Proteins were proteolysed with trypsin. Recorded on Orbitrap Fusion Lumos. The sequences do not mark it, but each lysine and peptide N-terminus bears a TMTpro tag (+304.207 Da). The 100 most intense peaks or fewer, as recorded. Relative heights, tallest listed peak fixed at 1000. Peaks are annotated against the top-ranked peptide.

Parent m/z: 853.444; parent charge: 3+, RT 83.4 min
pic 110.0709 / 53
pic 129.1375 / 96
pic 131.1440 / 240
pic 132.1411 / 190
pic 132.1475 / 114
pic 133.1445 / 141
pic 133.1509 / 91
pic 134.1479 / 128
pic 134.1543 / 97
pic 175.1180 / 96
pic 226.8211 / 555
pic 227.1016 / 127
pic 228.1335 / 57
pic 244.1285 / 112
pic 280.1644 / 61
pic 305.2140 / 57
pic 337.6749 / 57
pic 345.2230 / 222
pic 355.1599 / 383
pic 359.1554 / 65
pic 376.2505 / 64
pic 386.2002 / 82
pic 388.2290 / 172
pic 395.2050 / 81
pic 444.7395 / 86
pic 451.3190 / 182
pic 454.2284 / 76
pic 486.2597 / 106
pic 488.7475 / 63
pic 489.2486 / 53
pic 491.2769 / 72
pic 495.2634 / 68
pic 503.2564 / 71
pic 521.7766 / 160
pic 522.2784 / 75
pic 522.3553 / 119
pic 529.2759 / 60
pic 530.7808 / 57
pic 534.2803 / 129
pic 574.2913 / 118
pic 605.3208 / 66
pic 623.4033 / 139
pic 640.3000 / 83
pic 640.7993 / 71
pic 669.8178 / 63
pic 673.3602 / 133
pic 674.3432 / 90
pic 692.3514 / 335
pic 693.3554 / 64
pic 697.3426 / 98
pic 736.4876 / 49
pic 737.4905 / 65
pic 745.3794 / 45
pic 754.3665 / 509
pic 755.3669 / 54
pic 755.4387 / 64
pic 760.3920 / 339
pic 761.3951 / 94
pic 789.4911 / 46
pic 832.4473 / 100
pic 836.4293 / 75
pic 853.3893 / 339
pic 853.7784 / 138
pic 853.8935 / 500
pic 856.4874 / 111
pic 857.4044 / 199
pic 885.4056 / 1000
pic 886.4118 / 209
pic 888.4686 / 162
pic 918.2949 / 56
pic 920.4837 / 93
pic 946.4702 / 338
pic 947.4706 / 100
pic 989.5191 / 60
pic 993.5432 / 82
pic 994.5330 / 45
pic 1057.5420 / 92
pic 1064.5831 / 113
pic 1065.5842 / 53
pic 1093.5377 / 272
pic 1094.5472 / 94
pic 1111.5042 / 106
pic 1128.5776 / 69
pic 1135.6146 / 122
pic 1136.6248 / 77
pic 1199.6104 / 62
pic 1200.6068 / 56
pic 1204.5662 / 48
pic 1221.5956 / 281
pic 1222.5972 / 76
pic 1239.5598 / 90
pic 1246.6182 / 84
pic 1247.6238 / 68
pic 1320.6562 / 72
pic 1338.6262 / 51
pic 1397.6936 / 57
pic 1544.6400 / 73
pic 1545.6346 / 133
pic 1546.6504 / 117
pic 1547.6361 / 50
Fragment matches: 110.07 imm. H | 129.14 reporter | 131.14 reporter | 132.14 reporter | 132.15 reporter | 133.14 reporter | 133.15 reporter | 134.15 reporter | 134.15 reporter | 175.12 y1 | 305.21 whole tag | 345.22 y3 | 376.25 b1 | 491.28 b2 | 529.28 y9 2+ | 605.32 b3 | 674.34 b4-H2O | 692.35 b4 | 693.36 b4 13C | 755.44 y7-CH4SO | 856.49 y8-CH4SO | 888.47 b6 | 920.48 y8 | 989.52 b7 | 993.54 y9-CH4SO | 1057.54 y9 | 1064.58 y10-CH4SO | 1065.58 y10-CH4SO 13C | 1128.58 y10 | 1135.61 y11-CH4SO | 1136.62 y11-CH4SO 13C | 1199.61 y11 | 1200.61 y11 13C | 1246.62 b10 | 1247.62 b10 13C
Candidate peptides:
1) ADNSPVTAADIAAHTVIM(ox)DGLR [99%]
Elemental formula: C102[13C]7H181N29[15N]2O37S
Theoretical neutral mass: 2557.3131 Da
Cleavages seen: 13 of 21
Neutral mass: 2557.310 Da
Probably co-isolated: NDYGMPEQVQFWSVADNVR/3 at m/z 853.75, with 388.23 y3 | 503.26 y4 | 534.28 b2 | 574.29 y5 | 673.36 y6 | 697.34 b3 | 754.37 b4 | 760.39 y7 | 885.41 b5 | 946.47 y8 | 1093.54 y9 | 1111.50 b7 | 1221.60 y10 | 1239.56 b8 | 1320.66 y11 | 1338.63 b9